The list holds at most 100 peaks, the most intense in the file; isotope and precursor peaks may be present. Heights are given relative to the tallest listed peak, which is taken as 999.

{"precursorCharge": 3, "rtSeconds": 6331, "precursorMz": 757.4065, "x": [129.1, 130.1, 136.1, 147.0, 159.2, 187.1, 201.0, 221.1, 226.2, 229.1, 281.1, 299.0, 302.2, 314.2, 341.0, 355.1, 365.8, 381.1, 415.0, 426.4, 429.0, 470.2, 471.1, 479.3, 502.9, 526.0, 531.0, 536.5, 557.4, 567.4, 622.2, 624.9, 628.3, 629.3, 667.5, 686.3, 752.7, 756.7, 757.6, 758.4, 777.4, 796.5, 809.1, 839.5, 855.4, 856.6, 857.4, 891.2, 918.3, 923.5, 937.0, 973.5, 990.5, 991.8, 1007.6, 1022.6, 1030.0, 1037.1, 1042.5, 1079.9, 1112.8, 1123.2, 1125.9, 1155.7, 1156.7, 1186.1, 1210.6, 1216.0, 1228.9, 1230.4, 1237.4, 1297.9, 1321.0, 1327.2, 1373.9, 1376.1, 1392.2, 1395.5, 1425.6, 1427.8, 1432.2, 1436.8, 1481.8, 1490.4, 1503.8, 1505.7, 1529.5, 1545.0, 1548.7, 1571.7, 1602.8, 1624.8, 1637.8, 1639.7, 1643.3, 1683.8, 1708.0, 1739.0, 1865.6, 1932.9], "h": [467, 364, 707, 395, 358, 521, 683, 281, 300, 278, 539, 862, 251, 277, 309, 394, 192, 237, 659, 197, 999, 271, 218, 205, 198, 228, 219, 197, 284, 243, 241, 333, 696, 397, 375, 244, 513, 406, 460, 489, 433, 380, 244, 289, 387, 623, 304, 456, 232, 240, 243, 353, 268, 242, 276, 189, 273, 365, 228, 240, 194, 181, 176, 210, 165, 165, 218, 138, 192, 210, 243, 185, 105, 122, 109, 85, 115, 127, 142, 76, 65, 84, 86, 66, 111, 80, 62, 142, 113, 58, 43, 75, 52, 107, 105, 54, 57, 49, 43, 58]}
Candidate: SLIVGGEASTLSIWDLASPTPR (99%)
PTMs: none | Elemental formula: C101H164N26O33 | Monoisotopic mass: 2269.1954 Da | Mass error: +1.0 ppm | Share of listed intensity explained: 24% | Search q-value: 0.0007 | Precursor neutral mass: 2269.198 Da | Stretches of unproven order: S1-L2, V4-L11, D15-L16, S18-P19, T20-R22
Assigned peaks: 159.2: immonium W | 187.1: y3 2+ | 201.0: b2 | 314.2: b3 | 429.0: y8 2+ | 470.2: y4 or b5 | 557.4: y5 | 622.2: y11 2+ | 628.3: y6 | 839.5: y8-NH3 | 856.6: y8 | 857.4: y8 13C | 1042.5: y9 | 1155.7: y10 | 1156.7: y10 13C | 1210.6: b13-H2O | 1624.8: b16-H2O

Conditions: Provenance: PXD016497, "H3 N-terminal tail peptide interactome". The material is from Xenopus laevis. Recorded for this sample: material: egg extract; extract: biotinylated H3.3 N-terminal tail peptide pull-down, streptavidin beads. The digestion used trypsin. The instrument was Orbitrap Fusion, and the fragmentation method was HCD. MS2 resolution: low (0.5 m/z tolerance).